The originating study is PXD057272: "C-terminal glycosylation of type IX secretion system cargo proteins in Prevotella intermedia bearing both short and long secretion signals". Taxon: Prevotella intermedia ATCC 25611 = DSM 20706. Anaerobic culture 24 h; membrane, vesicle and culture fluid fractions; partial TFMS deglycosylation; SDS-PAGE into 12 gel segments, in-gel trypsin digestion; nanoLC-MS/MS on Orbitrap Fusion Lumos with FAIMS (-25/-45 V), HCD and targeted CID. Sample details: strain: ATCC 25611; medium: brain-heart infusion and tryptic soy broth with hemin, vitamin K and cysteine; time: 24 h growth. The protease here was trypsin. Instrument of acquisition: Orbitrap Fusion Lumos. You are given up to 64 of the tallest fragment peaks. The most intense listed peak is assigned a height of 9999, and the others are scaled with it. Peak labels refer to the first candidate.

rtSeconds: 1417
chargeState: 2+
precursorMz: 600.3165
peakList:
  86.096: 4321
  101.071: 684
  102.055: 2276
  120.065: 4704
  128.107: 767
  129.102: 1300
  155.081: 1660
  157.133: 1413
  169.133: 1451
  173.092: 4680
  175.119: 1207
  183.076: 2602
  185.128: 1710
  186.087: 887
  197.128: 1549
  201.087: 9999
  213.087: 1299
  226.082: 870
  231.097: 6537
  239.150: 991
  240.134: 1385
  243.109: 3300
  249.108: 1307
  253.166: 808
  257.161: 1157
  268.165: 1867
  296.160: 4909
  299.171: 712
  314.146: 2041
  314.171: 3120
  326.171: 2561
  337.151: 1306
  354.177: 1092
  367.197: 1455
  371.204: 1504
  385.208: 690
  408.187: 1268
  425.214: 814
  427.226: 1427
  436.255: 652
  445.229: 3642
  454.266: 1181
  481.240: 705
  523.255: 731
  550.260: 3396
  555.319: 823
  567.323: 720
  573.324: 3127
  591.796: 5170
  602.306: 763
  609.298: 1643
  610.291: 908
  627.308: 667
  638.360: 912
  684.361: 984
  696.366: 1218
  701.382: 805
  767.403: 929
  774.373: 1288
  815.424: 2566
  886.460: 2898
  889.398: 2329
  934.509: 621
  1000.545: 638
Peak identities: 120.065 [y_1 +T], 249.108 [y_2 +E], 445.229 [y_4 +PV], 573.324 [y_5 +K], 701.382 [y_6 +Q], 815.424 [y_7 +N], 886.460 [y_8 +A], 201.087 [b_2 +EA], 314.171 [b_3 +L], 385.208 [b_4 +A], 627.308 [b_6 +NQ], 231.097 [y_2-H2O], 555.319 [y_5-H2O], 684.361 [y_6-NH3], 183.076 [b_2-H2O], 296.160 [b_3-H2O], 367.197 [b_4-H2O], 481.240 [b_5-H2O], 609.298 [b_6-H2O], 102.055 [a_1], 173.092 [a_2], 157.133 [int(AL-CO)], 169.133 [int(PV-CO)], 185.128 [int(AL)], 186.087 [int(AN)], 197.128 [int(PV)], 243.109 [int(NQ)], 257.161 [int(QK)], 299.171 [int(LAN)], 314.146 [int(ANQ)], 326.171 [int(PVE)], 371.204 [int(NQK)], 427.226 [int(LANQ)], 454.266 [int(KPVE)], 86.096 [imm(L/I)], 101.071 [imm(Q)]
Proposed peptide: EALANQKPVET
Confidence: 0.99
Mods: none
Chemical formula: C51H86N14O19
Calculated mass: 1198.6194 Da
Mass error: -0.8 ppm
Share of listed intensity explained: 70%
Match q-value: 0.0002
Order not fixed by the main ion series: E1-A2, P8-V9